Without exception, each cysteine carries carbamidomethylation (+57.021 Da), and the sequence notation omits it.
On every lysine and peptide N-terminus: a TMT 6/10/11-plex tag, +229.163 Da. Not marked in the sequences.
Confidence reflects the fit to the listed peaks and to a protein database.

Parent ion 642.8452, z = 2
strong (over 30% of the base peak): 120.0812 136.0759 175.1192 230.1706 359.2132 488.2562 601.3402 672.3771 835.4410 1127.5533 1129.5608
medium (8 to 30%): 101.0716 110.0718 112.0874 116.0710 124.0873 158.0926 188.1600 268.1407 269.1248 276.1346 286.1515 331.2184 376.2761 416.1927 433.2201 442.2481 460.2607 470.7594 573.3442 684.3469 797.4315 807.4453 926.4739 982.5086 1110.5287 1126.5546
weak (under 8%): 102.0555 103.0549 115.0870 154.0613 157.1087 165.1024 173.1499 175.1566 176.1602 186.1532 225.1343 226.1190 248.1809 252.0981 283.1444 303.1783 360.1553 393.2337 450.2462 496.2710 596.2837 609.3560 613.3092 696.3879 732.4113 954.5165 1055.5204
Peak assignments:
175.1192,y1 +R
303.1783,y2 +Q
450.2462,y3 +F
613.3092,y4 +Y
684.3469,y5 +A
797.4315,y6 +L
926.4739,y7 +E
359.2132,b1 +E
488.2562,b2 +E
601.3402,b3 +L
672.3771,b4 +A
835.4410,b5 +Y
982.5086,b6 +F
157.1087,y1-H2O
158.0926,y1-NH3
286.1515,y2-NH3
433.2201,y3-NH3
596.2837,y4-NH3
331.2184,a1
460.2607,a2
573.3442,a3
807.4453,a5
954.5165,a6
276.1346,internal FQ
101.0716,imm. Q
102.0555,imm. E
112.0874,imm. R-NH3
120.0812,imm. F
136.0759,imm. Y
230.1706,cleaved tag
Rank 1: EELAYFQR
Confidence in the match: 0.99
Molecular formula: C56[13C]4H90N13[15N]O17 | Mass error: +3.5 ppm | Bond coverage: 7 of 7 | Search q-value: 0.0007 | Protein: Rab-interacting lysosomal protein (Rilp, Q5ND29) | Location: 246-253 | Organism: Mus musculus

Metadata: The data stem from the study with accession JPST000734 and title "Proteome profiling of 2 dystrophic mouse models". The origin of the sample is Mus musculus. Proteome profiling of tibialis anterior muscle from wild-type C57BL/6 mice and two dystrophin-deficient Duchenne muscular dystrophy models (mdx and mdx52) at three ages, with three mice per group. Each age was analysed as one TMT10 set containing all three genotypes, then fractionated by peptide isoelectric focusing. Recorded for this sample: strain: C57BL/6 background; material: tibialis anterior muscle; health: mixed: healthy and Duchenne muscular dystrophy models; multiplexed genotypes: wild type, mdx, mdx52 (3 mice each); fraction: IEF fraction 42. Proteins were cut into peptides with trypsin. The spectra come from Q Exactive, and fragmentation was by HCD.